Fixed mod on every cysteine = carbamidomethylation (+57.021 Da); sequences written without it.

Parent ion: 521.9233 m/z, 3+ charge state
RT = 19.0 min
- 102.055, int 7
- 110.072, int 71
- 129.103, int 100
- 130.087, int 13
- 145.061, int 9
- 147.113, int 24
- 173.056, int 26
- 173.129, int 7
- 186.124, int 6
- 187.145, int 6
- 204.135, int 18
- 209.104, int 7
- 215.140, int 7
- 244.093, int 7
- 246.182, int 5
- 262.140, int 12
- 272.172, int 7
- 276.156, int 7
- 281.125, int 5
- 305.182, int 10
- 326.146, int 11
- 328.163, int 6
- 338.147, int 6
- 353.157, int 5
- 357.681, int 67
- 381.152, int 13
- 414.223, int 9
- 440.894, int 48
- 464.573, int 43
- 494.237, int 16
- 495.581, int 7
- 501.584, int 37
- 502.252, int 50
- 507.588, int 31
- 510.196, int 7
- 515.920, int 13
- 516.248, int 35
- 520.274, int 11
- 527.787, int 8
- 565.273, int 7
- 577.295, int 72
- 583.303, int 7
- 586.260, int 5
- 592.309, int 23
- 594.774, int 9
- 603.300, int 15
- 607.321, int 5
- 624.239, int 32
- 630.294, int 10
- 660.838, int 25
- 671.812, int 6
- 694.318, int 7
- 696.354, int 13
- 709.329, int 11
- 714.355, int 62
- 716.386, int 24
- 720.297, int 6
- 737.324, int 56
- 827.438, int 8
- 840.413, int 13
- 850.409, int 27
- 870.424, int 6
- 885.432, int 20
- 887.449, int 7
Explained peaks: 147.113 = y1, 204.135 = y2, 305.182 = y3, 520.274 = y6, 577.295 = y7, 714.355 = y8, 357.681 = y8(2+), 827.438 = y9, 414.223 = y9(2+), 527.787 = y11(2+), 592.309 = y12(2+), 660.838 = y13(2+), 440.894 = y13(3+), 696.354 = y14(2+), 464.573 = y14(3+), 173.056 = b1, 244.093 = b2, 381.152 = b3, 510.196 = b4, 624.239 = b5, 737.324 = b6, 850.409 = b7, 494.237 = b8(2+), 594.774 = b11(2+), 630.294 = b12(2+), 709.329 = b14(2+), 129.103 = y1-H2O, 130.087 = y1-NH3, 186.124 = y2-H2O, 583.303 = y12-H2O(2+), 720.297 = b6-NH3, 586.260 = b11-NH3(2+), 671.812 = b13-H2O(2+), 145.061 = a1, 353.157 = a3, 515.920 = p-H2O(3+), 516.248 = p-NH3(3+), 209.104 = int. AH, 338.147 = int. AHE, 102.055 = imm E, 110.072 = imm H
Assignment: (carb)-EAHENIIHGSGATGK (prob. 0.99)
Explained intensity: 76%; Backbone bonds with an ion: 13 of 14; Protein: Quinone oxidoreductase (CRYZ, Q08257); Species: Homo sapiens; Stretches of unproven order: S10-G11

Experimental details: The origin of the sample is Homo sapiens. Conditions of this sample: clinical group: histologically normal; time: adult; material: kidney; extract: basic reversed-phase peptide fractionation; method: basic reversed-phase fractionation, LTQ Orbitrap Velos; fraction: 23. How were the ions fragmented? By HCD.